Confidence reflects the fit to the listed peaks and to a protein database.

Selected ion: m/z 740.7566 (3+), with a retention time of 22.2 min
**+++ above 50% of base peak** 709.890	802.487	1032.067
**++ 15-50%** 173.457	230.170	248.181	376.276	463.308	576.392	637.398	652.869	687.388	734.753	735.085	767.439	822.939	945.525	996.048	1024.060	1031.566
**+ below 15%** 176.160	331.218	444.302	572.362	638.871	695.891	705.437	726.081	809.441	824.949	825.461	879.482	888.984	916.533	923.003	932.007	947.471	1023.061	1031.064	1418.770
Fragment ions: cleaved tag 230.17 | b1 331.22 | y1 376.28 | b2 444.30 | y2 463.31 | b3 572.36 | y3 576.39 | y7^2 637.40 | b7^2 652.87 | b4 687.39 | y4 705.44 | b8^2 709.89 | precursor-H2O^3 734.75 | precursor-NH3^3 735.09 | y9^2 767.44 | y5 802.49 | b10^2 822.94 | y10^2 824.95 | b11^2 879.48 | y11^2 888.98 | y6 916.53 | b12^2 923.00 | y12^2 945.53 | b6 947.47 | b8 1418.77
Sequences that fit: {"[TMT6plex]-TLQDMEK[TMT6plex]NPELSK[TMT6plex]": "99%"}
Modified residues: a TMT 6/10/11-plex tag on the N-terminus, a TMT 6/10/11-plex tag on K7 and a TMT 6/10/11-plex tag on K13; Formula: C88[13C]12H169N20[15N]3O30S; Theoretical neutral mass: 2219.2440 Da; Error: +1.8 ppm; Bond coverage: 11 of 12; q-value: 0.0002; Source protein: Transport and Golgi organization protein 1 homolog (MIA3, Q5JRA6); Position in protein: 161-173; Residues whose order the peaks leave open: M5-E6

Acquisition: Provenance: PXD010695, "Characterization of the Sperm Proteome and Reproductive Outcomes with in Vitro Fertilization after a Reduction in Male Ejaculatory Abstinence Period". The sample was prepared from Homo sapiens. Sample conditions: material: sperm from semen; clinical group: normal. The digestion used trypsin. Recorded with HCD fragmentation (instrument: Orbitrap Fusion).